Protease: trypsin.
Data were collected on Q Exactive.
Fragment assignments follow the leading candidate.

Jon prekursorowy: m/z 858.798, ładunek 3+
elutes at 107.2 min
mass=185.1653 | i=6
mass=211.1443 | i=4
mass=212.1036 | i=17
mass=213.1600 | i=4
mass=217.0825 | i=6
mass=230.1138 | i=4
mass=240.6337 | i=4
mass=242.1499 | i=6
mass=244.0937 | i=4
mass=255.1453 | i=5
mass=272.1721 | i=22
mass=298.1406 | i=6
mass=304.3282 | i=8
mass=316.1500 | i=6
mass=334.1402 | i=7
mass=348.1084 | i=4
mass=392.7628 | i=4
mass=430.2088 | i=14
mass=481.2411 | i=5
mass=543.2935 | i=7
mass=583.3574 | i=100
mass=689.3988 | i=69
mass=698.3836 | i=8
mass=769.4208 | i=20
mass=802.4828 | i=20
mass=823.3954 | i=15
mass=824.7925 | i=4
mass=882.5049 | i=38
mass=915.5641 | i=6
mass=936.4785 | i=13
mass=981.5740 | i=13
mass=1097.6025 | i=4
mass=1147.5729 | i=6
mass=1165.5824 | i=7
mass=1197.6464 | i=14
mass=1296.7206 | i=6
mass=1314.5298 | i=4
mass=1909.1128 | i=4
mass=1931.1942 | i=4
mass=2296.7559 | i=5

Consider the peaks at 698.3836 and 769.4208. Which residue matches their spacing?
The separation is 71.0372, consistent with alanine (A) at residue mass 71.0371.

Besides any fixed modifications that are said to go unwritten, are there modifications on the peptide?
No.

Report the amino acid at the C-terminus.
The residue is arginine (R).

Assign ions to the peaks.
272.1721 y2 +PR; 583.3574 y5 +PTL; 698.3836 y6 +D; 769.4208 y7 +A; 882.5049 y8 +I; 981.5740 y9 +V; 1197.6464 y11 +TD; 1296.7206 y12 +V; 481.2411 b4; 823.3954 b7 +VNE; 936.4785 b8 +L; 1165.5824 b10 +TQ; 255.1453 y2-NH3; 1147.5729 b10-H2O; 185.1653 int. IV-CO; 211.1443 int. LP; 212.1036 int. TQ-H2O; 213.1600 int. IV; 217.0825 int. TD; 230.1138 int. TQ; 242.1499 int. QI; 244.0937 int. NE; 298.1406 int. VTD-H2O; 316.1500 int. VTD

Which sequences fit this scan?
{"ITHEVNELTQIVTDVIADPTLPR": 0.99}

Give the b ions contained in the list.
b4, b7, b8 and b10.

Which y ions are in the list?
y2, y5, y6, y7, y8, y9, y11 and y12.

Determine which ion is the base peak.
m/z 583.3574, ion y5, the last 5 residues (PTLPR), charge 1+.